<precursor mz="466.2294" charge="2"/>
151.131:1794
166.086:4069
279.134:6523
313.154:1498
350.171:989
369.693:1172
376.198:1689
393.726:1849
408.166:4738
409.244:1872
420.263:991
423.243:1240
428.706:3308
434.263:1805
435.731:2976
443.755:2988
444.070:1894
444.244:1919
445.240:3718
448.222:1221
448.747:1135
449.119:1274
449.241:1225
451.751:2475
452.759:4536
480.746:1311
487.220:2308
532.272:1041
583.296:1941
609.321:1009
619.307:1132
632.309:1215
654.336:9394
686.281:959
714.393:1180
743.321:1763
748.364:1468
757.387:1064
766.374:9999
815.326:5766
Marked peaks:
b8	766.374
y1	166.086
b5	445.240
y4	487.220
y2	313.154
b8-H2O	748.364
b7	619.307
y7	757.387
b6	532.272
Sequence: SSKAASSFF 0.99
PTMs: none
Theoretical neutral mass: 930.4447 Da
Mass error: -0.5 ppm
Intensity explained: 26%
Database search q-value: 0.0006
Species: Homo sapiens
Neutral mass: 930.444 Da
Order taken from the database: K3-A5

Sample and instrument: Organism(s): Homo sapiens. Recorded for this sample: material: CD34-enriched hematopoietic progenitor cells from mobilized blood; clinical group: benign (no hematological malignancy); extract: HLA class I peptides (W6/32 immunoaffinity); method: nano-LC-MS/MS, Orbitrap Fusion Lumos, CID, positive. No enzymatic digestion preceded the measurement of these peptides. How were the ions fragmented? By CID.